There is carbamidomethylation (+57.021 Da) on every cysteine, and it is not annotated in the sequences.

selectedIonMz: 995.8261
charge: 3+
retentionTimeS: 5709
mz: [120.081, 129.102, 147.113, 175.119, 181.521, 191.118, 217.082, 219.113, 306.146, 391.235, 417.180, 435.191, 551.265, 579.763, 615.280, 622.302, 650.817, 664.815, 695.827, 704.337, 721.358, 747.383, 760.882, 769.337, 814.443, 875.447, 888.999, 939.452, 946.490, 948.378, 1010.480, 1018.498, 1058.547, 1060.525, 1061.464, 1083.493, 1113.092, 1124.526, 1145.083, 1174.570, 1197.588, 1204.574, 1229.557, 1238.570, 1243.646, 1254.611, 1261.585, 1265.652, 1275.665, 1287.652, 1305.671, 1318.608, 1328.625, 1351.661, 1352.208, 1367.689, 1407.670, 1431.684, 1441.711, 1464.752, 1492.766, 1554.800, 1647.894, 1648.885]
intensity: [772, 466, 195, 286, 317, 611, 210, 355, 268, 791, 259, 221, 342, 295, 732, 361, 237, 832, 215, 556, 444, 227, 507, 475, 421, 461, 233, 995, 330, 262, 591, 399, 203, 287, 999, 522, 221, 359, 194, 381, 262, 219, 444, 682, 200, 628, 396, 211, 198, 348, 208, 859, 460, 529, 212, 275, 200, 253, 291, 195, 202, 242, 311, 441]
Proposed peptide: RDLGM(ox)DEDLPAVLLIGGGEGM(ox)GPIEATAR - near certain, 99%
Calculated monoisotopic mass: 2984.4583 Da | Precursor error: -0.6 ppm | Explained intensity: 37% | Bonds covered: 14 of 28 | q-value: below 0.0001 | Species: Pisum sativum | Stretches of unproven order: R1-E7, G18-E19, G20-M21, G22-A28
Annotated peaks: 175.119: y1 | 814.443: y8 | 1018.498: y10 | 1204.574: y12 | 1261.585: y13 | 1318.608: y14 | 1431.684: y15 | 417.180: b7 2+ | 948.378: b8 | 1061.464: b9 | 579.763: b10 2+ | 1229.557: b11 | 615.280: b11 2+ | 1328.625: b12 | 664.815: b12 2+ | 1441.711: b13 | 721.358: b13 2+ | 1554.800: b14 | 1197.588: y13-CH4SO | 622.302: y13-H2O 2+ | 1254.611: y14-CH4SO
Probably co-isolated: FASEFNSSGRPLNILINNAGIM(ox)ACPFK/3 at m/z 995.50, with 147.113: y1 | 219.113: b2 | 306.146: b3 | 391.235: y3 | 435.191: b4 | 551.265: y4 | 769.337: y6 | 939.452: y8 | 1010.480: y9 | 1083.493: b10 | 1124.526: y10 | 1238.570: y11 | 1351.661: y12 | 1407.670: b13

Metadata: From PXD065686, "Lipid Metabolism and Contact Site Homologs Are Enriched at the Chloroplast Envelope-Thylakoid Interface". The sample is from Lathyrus oleraceus. Pea chloroplasts were lysed, and membranes were separated on discontinuous then continuous sucrose gradients. Fractions were TCA-precipitated, gel-loaded and digested in-gel with trypsin. Peptides were run by nano-LC-MS/MS on a CSH C18 column with an Orbitrap Eclipse and searched with Mascot. Experimental condition: material: chloroplast membrane fraction; extract: sucrose gradient membrane fraction, in-gel tryptic digest. enzyme=trypsin. The instrument was Orbitrap Eclipse.